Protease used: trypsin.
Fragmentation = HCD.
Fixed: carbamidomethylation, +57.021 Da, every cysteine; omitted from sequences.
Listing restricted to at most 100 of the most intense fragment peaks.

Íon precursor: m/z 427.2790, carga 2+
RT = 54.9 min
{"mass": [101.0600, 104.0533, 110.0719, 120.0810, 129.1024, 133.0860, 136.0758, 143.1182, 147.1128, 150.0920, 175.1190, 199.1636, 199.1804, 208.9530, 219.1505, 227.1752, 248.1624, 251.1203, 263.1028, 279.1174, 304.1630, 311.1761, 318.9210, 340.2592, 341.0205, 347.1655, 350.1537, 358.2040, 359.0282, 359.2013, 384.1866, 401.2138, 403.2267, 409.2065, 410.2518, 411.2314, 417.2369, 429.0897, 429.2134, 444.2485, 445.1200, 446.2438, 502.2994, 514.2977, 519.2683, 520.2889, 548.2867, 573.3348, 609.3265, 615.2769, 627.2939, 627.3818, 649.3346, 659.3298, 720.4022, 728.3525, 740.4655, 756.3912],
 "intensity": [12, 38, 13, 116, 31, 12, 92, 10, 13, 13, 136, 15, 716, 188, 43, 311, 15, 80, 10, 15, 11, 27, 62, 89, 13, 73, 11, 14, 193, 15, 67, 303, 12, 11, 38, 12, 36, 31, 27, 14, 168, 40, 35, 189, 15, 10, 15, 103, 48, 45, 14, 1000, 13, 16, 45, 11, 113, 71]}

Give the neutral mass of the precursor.
Taking the proton mass 1.00728 off the m/z and then multiplying by 2 gives 852.543 Da.

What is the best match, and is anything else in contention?
IILIPER [0.99]

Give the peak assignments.
ion	m/z
y5	627.3818
a2	199.1804
b2	227.1752
y3	401.2138
y4	514.2977
y1	175.1190
y6	740.4655
b3	340.2592
y3-NH3	384.1866
y2	304.1630

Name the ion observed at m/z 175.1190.
m/z 175.1190, ion y1, the last residue (R), charge 1+.

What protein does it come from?
Phospholipid phosphatase-related protein type 4 (Plppr4, Q7TMB7), residues 737 to 743.